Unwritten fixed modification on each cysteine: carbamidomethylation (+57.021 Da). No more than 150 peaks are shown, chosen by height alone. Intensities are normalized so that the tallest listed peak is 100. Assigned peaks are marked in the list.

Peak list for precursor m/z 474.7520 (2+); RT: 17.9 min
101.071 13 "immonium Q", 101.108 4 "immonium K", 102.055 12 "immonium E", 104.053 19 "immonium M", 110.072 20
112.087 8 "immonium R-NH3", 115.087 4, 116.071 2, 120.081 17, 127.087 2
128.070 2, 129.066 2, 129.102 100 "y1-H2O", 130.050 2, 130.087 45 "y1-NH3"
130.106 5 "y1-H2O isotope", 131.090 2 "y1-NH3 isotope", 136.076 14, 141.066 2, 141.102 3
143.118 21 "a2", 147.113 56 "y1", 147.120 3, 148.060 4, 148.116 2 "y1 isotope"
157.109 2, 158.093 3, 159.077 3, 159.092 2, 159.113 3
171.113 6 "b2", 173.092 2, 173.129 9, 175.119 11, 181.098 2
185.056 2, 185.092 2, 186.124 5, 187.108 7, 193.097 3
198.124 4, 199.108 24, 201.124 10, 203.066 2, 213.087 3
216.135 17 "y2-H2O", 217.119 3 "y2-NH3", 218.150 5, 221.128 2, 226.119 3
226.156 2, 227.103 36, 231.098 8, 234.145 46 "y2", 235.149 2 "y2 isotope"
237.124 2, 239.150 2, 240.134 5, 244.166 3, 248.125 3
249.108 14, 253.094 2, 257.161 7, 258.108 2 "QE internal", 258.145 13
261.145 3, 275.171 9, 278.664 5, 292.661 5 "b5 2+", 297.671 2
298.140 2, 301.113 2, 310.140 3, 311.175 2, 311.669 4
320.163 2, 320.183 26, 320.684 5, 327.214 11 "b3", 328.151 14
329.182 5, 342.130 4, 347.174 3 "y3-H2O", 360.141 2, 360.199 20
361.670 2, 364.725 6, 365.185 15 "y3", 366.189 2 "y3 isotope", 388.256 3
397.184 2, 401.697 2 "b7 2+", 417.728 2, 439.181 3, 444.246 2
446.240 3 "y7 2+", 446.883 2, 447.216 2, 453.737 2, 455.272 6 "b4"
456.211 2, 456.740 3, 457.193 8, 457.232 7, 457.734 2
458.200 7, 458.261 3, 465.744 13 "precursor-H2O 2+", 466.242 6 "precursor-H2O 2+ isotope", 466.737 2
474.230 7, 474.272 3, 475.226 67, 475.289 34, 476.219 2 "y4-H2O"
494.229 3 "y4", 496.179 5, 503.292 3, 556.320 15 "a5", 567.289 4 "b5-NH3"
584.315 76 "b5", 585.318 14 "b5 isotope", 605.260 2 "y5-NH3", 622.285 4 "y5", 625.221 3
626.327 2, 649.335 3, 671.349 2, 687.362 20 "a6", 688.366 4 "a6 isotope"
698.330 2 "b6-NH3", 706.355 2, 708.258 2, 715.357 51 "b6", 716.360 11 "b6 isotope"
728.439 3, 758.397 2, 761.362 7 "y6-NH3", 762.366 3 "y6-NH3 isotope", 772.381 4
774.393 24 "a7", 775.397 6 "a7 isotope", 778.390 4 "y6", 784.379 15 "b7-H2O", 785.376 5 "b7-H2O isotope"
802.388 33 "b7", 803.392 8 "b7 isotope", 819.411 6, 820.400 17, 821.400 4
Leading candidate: GLRQEMSK (near certain)
Molecular formula: C38H69N13O13S | Precursor mass error: +3.8 ppm | Matched intensity: 54% | Bonds covered: 7 of 7 | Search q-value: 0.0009 | From protein: Apolipoprotein A-I (APOA1, P02647) | Protein positions: 105-112 | Taxon: Homo sapiens | Termini: one end was not made by the enzyme

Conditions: Organisms in this study: Homo sapiens and Mycobacterium tuberculosis H37Rv. The sample: material: exhaled breath condensate; extract: total protein, trypsin digest. Proteins were cut into peptides with trypsin. The spectra were recorded on Q Exactive HF-X.